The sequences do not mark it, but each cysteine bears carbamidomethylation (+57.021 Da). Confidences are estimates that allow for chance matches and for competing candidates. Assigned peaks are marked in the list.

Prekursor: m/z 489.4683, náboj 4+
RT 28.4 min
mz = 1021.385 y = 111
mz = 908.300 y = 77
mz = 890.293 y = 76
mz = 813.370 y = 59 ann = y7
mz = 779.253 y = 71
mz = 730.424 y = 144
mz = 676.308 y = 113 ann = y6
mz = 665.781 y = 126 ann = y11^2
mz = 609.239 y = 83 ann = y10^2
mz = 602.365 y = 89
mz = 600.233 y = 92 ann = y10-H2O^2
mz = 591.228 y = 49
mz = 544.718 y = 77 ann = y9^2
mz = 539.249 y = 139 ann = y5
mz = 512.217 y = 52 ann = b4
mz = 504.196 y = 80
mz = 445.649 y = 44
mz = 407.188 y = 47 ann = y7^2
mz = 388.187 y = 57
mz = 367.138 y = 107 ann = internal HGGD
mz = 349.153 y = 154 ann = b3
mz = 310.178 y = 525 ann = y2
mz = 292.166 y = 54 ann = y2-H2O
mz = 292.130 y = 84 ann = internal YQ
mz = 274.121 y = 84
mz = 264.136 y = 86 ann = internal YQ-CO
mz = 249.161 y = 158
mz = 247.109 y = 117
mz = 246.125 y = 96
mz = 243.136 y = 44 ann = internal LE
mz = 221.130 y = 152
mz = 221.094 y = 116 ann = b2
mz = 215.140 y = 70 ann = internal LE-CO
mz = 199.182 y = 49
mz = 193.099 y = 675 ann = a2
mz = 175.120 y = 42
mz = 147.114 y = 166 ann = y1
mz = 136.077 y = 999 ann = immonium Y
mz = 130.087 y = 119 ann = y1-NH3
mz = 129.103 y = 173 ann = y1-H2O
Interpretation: GYQYILECDHHGGDYK (confidence 99%)
Mods: only the fixed ones; Elemental formula: C86H119N23O28S; Calculated mass: 1953.8316 Da; Error: +6.4 ppm; Bond coverage: 11 of 15; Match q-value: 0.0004; Taxon: Homo sapiens; Measured neutral mass: 1953.844 Da; Residues the ladder does not order: G1-Y2, C8-D9, G12-D14

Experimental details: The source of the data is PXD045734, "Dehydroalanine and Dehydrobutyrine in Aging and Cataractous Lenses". In terms of species, the sample is from Homo sapiens. Sample details: material: lens fiber cells; extract: urea-insoluble fraction. Cleaved with trypsin. Instrument used: Q Exactive. Fragmentation used: HCD.